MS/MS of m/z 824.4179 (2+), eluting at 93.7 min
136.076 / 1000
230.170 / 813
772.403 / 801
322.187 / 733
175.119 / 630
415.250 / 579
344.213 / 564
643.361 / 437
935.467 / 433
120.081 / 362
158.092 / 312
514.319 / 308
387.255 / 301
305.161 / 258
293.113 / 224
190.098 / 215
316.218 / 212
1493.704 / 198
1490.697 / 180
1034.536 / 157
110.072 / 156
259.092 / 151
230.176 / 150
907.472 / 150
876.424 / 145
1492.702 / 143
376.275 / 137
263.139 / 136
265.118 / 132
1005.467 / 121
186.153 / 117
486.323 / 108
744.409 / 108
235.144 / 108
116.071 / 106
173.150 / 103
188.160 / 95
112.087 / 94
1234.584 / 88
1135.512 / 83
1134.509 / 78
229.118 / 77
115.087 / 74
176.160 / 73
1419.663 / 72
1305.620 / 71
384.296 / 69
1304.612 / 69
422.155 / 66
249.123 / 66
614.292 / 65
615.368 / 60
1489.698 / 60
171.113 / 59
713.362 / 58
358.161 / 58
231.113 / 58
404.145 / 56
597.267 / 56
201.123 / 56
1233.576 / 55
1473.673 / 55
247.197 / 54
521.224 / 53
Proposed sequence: [+229.1629]-NAVEEYVYEFR (firm)
Modifications: a TMT 6/10/11-plex tag on the N-terminus
Chemical formula: C73[13C]4H111N16[15N]O23
Precursor error: +4.2 ppm
Share of listed intensity explained: 82%
Bonds covered: 9 of 10
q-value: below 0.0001
Protein: Heat shock protein 105 kDa (HSPH1, Q92598)
Residues: 636-646
Organism: Homo sapiens
Neutral mass: 1646.821 Da
Residues whose order the peaks leave open: Y8-E9
Fragment matches: immonium R-NH3 = 112.087; immonium F = 120.081; immonium Y = 136.076; y1-NH3 = 158.092; int AV = 171.113; y1 = 175.119; int VE-CO = 201.123; int VE = 229.118; whole tag = 230.170; int YV-CO = 235.144; int EE = 259.092; int YV = 263.139; int EY-CO = 265.118; int EY = 293.113; y2-NH3 = 305.161; a1 = 316.218; y2 = 322.187; b1 = 344.213; int VEE = 358.161; a2 = 387.255; int EEY-H2O = 404.145; b2 = 415.250; int EEY = 422.155; a3 = 486.323; b3 = 514.319; int VEEY = 521.224; y4-NH3 = 597.267; y4 = 614.292; a4 = 615.368; b4 = 643.361; y5 = 713.362; a5 = 744.409; b5 = 772.403; y6 = 876.424; a6 = 907.472; b6 = 935.467; y7 = 1005.467; b7 = 1034.536; y8 = 1134.509; y8 iso1 = 1135.512; y9 = 1233.576; y10 = 1304.612; y10 iso1 = 1305.620

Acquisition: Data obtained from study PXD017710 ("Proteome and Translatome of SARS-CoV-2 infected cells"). organism=Homo sapiens. Recorded for this sample: run type: fraction series; material: cells; fraction: 2. Enzyme: trypsin. The spectra come from Q Exactive HF, and fragmentation was by HCD.